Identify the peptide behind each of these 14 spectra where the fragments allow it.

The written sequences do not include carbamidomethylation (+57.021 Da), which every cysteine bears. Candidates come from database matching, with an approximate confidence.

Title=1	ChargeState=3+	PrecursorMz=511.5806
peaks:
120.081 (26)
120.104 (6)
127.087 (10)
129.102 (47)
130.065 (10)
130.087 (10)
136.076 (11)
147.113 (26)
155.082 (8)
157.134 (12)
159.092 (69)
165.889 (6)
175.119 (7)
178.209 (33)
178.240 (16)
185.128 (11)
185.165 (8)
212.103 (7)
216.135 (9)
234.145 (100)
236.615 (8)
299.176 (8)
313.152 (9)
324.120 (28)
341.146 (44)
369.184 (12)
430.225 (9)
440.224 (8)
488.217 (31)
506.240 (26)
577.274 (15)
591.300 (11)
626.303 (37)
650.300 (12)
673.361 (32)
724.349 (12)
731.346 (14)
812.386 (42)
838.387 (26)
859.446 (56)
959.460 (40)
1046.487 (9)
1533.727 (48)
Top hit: unknown

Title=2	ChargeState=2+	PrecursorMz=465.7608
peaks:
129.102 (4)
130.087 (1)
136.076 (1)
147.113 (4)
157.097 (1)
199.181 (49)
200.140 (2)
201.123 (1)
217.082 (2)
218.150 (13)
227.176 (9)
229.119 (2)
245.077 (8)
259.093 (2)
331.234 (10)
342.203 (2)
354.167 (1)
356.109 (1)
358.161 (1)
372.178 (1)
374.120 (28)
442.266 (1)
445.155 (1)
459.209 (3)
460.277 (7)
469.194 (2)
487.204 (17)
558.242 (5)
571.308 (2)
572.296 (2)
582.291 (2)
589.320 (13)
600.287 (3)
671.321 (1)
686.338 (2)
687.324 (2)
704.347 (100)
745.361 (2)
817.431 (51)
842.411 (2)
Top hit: LLDEEIAK
Posterior probability: 99%
Close rivals: none
Fragment annotation:
- 704.347: y6
- 817.431: y7
- 199.181: a2
- 374.120: internal DEE
- 487.204: internal LDEE
- 218.150: y2
- 589.320: y5
- 331.234: y3
- 227.176: b2
- 245.077: internal DE
- 460.277: y4
- 129.102: y1-H2O
- 147.113: y1
- 600.287: b5
- 259.093: internal EE
- 572.296: y5-NH3
- 342.203: b3
- 687.324: y6-NH3
- 571.308: y5-H2O
- 229.119: internal LD
- 686.338: y6-H2O
- 200.140: y2-H2O
- 217.082: internal DE-CO
- 130.087: y1-NH3
- 358.161: internal LDE
- 372.178: internal EEI
- 201.123: y2-NH3
- 356.109: internal DEE-H2O
- 354.167: internal EEI-H2O
- 442.266: y4-H2O

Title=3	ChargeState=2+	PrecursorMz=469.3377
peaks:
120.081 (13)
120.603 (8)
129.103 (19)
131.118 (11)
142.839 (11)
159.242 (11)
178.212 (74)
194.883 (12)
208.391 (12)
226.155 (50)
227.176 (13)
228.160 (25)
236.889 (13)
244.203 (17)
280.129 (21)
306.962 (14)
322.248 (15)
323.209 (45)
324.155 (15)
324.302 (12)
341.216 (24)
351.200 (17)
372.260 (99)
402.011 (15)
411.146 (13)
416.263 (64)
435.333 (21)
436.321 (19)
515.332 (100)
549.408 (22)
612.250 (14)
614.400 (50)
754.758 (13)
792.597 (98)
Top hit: no confident match

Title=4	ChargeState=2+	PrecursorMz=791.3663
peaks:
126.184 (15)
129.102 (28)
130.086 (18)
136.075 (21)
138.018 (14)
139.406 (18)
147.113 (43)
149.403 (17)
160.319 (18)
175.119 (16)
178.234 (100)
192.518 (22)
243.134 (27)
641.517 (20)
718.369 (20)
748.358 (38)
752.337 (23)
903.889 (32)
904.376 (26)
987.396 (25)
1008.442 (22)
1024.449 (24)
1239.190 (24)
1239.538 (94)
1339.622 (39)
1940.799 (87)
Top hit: unknown

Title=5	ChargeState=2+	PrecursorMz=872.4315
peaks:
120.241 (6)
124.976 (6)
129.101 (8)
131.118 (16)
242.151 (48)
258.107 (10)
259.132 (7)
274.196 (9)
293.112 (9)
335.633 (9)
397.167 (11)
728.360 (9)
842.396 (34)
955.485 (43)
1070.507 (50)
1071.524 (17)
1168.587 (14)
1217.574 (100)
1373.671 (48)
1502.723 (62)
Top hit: no confident match

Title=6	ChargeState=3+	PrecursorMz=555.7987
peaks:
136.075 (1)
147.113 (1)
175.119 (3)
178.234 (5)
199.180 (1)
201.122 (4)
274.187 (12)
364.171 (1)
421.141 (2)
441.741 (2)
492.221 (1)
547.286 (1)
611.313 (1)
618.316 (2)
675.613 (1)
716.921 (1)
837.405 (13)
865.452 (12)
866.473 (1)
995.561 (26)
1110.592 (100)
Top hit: unidentified

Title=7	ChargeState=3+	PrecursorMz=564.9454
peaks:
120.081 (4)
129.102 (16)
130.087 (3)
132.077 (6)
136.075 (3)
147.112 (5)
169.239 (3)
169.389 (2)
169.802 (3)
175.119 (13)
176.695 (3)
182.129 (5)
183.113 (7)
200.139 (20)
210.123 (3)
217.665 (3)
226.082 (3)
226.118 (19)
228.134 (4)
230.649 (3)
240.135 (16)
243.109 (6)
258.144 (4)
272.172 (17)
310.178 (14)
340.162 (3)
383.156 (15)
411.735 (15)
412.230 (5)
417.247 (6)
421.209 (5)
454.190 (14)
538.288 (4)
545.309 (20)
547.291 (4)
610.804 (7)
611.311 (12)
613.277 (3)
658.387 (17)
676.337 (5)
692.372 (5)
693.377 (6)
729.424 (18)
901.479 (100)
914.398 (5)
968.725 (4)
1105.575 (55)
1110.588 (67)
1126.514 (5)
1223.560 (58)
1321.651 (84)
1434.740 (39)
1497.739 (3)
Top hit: NQVKPPDDNFVEYK
Posterior probability: 90%
Close rivals: none
Protein match: Protein split ends isoform X1 (LOC113492996, A0A7E5VE49)
Protein positions: 1453-1466
Fragment annotation:
- 1223.560: y10
- 129.102: y1-H2O
- 310.178: y2
- 243.109: b2
- 147.112: y1
- 1126.514: y9
- 421.209: y3-H2O
- 676.337: y11++
- 120.081: immonium F
- 538.288: y4
- 226.082: b2-NH3
- 136.075: immonium Y
- 130.087: y1-NH3

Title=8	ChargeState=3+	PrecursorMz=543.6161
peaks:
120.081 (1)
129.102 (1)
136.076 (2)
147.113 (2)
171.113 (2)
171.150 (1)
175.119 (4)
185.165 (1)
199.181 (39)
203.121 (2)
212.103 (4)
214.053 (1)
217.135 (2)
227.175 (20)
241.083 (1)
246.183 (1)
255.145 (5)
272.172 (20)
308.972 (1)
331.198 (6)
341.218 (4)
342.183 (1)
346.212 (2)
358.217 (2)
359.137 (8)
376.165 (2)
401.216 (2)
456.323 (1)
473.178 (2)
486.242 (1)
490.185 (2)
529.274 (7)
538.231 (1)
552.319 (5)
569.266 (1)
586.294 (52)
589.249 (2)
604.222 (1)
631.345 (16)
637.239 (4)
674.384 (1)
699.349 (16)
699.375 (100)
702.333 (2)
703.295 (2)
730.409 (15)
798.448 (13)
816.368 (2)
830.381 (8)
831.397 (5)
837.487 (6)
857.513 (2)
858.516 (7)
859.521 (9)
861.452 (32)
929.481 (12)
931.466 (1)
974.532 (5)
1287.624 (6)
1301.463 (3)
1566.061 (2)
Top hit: none found

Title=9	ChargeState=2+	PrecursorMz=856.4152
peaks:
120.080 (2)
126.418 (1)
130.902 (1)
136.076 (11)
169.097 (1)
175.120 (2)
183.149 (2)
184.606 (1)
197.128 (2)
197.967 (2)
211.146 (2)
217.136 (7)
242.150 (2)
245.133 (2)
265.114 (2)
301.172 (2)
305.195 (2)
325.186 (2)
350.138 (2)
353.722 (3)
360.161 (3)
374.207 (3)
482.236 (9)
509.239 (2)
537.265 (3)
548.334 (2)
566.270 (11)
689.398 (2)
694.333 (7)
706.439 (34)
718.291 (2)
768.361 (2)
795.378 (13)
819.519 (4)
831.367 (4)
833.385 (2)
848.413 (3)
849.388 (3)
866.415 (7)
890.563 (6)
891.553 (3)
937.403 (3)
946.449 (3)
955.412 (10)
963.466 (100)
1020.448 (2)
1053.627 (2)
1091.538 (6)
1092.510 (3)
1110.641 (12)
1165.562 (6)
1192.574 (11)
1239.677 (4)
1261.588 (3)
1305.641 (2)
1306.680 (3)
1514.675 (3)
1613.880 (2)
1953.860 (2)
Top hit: no reliable match

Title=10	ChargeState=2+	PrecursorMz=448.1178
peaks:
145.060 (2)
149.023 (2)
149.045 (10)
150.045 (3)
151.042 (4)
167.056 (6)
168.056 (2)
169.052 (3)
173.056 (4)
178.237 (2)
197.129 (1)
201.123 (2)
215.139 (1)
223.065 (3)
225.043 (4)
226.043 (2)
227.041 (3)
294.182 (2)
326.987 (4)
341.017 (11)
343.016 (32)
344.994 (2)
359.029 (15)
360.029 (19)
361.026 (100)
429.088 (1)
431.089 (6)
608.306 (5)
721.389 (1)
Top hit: no confident match

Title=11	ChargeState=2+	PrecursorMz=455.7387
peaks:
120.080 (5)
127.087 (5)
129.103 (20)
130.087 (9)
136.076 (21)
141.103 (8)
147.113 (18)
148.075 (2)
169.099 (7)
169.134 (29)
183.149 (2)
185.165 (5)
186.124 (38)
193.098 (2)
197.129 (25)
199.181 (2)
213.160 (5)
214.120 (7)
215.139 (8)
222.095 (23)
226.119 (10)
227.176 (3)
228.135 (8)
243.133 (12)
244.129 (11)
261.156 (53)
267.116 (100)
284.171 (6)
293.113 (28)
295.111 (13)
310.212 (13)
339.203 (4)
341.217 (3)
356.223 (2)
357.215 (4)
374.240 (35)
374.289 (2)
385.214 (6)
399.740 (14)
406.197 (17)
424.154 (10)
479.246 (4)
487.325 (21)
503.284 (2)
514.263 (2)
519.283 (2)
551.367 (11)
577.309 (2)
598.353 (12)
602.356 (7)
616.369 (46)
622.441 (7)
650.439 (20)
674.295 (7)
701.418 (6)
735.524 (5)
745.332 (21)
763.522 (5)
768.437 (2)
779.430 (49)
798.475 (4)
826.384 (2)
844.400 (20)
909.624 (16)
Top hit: MYEIINK
Posterior probability: 98%
Close rivals: none
Fragment annotation:
- 267.116: a2
- 261.156: y2
- 779.430: y6
- 616.369: y5
- 374.240: y3
- 293.113: internal YE
- 487.325: y4
- 136.076: immonium Y
- 129.103: y1-H2O
- 147.113: y1
- 406.197: internal YEI
- 295.111: b2
- 243.133: internal EI
- 598.353: y5-H2O
- 244.129: y2-NH3
- 424.154: b3
- 130.087: y1-NH3
- 215.139: internal EI-CO
- 228.135: internal IN
- 357.215: y3-NH3
- 227.176: internal II
- 341.217: internal IIN
- 199.181: internal II-CO
- 519.283: internal YEII

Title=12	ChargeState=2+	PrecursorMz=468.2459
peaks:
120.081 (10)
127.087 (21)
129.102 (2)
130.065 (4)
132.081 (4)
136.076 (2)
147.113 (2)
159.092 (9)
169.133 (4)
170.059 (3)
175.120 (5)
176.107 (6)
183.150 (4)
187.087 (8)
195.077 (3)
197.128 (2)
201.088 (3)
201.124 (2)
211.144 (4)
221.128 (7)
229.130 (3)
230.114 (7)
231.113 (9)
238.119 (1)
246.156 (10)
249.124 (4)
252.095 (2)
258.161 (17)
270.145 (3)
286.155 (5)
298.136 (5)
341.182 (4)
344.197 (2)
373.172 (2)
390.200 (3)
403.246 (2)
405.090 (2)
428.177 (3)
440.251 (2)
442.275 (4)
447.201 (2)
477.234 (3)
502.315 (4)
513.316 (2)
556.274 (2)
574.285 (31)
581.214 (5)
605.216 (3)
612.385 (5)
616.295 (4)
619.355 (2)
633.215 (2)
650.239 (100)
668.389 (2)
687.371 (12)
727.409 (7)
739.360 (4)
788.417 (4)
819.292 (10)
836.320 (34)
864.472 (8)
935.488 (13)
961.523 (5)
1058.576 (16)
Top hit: FTLPSNEK
Posterior probability: 98%
Close rivals: none
Protein match: Zinc finger protein 277 (LOC113497328, A0A7E5VWC7)
Protein positions: 41-48
Fragment annotation:
- 574.285: y5
- 935.488: prec
- 687.371: y6
- 120.081: immonium F
- 231.113: b2-H2O
- 221.128: a2
- 230.114: y4-H2O++
- 249.124: b2
- 788.417: y7
- 428.177: internal PSNE
- 477.234: y4
- 390.200: y3
- 147.113: y1
- 344.197: b3-H2O
- 129.102: y1-H2O
- 556.274: y5-H2O
- 373.172: y3-NH3

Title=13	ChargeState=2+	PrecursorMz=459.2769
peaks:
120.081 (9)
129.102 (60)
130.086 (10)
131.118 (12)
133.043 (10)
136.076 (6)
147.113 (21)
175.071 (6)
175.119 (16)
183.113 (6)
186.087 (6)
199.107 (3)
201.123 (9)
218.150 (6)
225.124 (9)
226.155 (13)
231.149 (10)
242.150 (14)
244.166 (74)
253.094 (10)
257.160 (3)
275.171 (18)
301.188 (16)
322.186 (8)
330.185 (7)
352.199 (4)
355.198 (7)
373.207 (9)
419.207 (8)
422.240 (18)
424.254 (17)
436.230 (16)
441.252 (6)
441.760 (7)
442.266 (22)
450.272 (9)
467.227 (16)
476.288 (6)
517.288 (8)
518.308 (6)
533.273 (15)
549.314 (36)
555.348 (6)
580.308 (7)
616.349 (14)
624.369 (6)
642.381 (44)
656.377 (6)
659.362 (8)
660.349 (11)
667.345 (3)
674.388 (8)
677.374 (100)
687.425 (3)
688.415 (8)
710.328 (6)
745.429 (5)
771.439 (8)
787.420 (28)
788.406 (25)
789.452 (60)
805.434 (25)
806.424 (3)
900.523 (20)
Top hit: KFSLPTPK
Posterior probability: 98%
Close rivals: none
Protein match: RNA-binding protein NOB1 (LOC113493801, A0A7E5VH95)
Protein positions: 341-348
Fragment annotation:
- 244.166: y2
- 129.102: y1-H2O
- 789.452: y7
- 642.381: y6
- 442.266: y4
- 147.113: y1
- 424.254: y4-H2O
- 226.155: y2-H2O
- 130.086: y1-NH3
- 120.081: immonium F
- 450.272: prec-H2O++
- 771.439: b7
- 674.388: b6
- 476.288: b4
- 656.377: b6-H2O
- 555.348: y5
- 624.369: y6-H2O

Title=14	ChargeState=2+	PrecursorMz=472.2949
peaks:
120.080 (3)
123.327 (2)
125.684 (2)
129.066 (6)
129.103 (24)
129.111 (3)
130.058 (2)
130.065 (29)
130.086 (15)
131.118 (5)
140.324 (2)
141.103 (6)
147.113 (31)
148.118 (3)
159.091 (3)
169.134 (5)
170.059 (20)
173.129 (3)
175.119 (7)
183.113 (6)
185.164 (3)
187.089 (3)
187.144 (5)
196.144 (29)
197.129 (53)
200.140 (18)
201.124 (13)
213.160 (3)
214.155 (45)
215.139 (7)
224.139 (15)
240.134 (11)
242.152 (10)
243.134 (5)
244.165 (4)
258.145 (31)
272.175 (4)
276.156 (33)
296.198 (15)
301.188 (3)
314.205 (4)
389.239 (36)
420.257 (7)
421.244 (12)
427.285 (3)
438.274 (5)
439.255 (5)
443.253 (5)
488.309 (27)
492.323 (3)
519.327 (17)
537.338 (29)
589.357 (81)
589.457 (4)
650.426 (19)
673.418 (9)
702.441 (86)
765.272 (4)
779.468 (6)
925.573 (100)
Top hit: QILTVIEK
Posterior probability: 98%
Close rivals: none
Protein match: Formin-like protein 14 (LOC113500858, A0A7E5WA77)
Protein positions: 322-329
Fragment annotation:
- 702.441: y6
- 589.357: y5
- 197.129: internal LT-H2O
- 214.155: a2
- 389.239: y3
- 276.156: y2
- 147.113: y1
- 258.145: y2-H2O
- 537.338: b5-H2O
- 488.309: y4
- 129.103: y1-H2O
- 650.426: b6-H2O
- 130.086: y1-NH3
- 224.139: b2-H2O
- 201.124: internal TV
- 242.152: b2
- 215.139: internal LT
- 183.113: internal TV-H2O
- 779.468: b7-H2O
- 243.134: internal IE
- 187.144: internal LT-CO
- 439.255: b4-NH3
- 443.253: internal TVIE
- 438.274: b4-H2O
- 173.129: internal TV-CO
- 185.164: internal VI-CO
- 213.160: internal VI

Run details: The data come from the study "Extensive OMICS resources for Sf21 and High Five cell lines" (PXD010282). Species listed for the study: Spodoptera frugiperda and Trichoplusia ni. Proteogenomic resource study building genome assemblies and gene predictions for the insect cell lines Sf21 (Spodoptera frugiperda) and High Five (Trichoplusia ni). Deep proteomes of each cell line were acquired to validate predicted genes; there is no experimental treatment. The sample was digested using trypsin. The software merged each recognised isotope cluster into one peak at charge 1.